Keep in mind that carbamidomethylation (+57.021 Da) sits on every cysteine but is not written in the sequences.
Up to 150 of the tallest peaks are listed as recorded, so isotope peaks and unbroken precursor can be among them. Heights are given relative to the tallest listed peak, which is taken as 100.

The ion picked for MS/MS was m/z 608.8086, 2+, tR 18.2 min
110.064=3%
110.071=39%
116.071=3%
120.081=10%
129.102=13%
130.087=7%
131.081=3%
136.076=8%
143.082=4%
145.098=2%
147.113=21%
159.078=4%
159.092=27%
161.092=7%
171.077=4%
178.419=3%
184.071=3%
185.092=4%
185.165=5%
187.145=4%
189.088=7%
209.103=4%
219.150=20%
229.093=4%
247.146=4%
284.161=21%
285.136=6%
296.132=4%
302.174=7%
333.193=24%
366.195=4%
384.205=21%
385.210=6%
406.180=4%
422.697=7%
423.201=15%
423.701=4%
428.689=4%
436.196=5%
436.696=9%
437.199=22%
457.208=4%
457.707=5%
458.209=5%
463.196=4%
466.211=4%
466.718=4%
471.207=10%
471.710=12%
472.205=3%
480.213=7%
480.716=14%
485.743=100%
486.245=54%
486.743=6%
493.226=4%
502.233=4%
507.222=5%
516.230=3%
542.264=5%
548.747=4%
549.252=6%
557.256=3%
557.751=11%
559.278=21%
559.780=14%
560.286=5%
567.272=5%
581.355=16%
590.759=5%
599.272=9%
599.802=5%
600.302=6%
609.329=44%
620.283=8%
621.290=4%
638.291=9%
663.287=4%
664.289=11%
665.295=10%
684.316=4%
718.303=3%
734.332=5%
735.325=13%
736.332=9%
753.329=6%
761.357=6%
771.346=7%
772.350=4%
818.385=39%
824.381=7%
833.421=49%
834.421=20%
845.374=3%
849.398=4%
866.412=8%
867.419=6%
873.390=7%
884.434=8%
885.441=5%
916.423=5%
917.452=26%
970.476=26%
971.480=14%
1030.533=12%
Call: VFHGNESLWK (confident, 99%)
Mods: none
Precursor error: -0.8 ppm
Explained intensity: 51%
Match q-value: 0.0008
Residues the ladder does not order: G4-E6
Peak assignments: imm H = 110.071; imm F = 120.081; y_1-H2O = 129.102; y_1-NH3 = 130.087; y_1 = 147.113; imm W = 159.092; a_2 = 219.150; b_2 = 247.146; internal-FH = 285.136; y_2 = 333.193; b_3-H2O = 366.195; b_3 = 384.205; b_3 isotope = 385.210; y_8^2+ = 485.743; y_8^2+ isotope = 486.245; y_8^2+ 2nd isotope = 486.743; y_9^2+ = 559.278; y_9^2+ isotope = 559.780; y_9^2+ 2nd isotope = 560.286; precursor-H2O^2+ = 599.802; precursor-NH3^2+ = 600.302; b_6 = 684.316; b_7-H2O = 753.329; b_7 = 771.346; b_7 isotope = 772.350; y_7 = 833.421; y_7 isotope = 834.421; b_8-H2O = 866.412; b_8-H2O isotope = 867.419; b_8 = 884.434; b_8 isotope = 885.441; y_8 = 970.476; y_8 isotope = 971.480

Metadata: Sample origin: Homo sapiens. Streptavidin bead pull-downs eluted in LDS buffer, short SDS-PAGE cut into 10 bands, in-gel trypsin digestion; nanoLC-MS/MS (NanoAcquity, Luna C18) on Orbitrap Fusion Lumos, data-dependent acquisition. The sample: strain: HepG2; material: cell lysate; extract: biotinylated RNA probe streptavidin pull-down; fraction: gel band 10. Proteins were digested with trypsin. Instrument of acquisition: Orbitrap Fusion Lumos.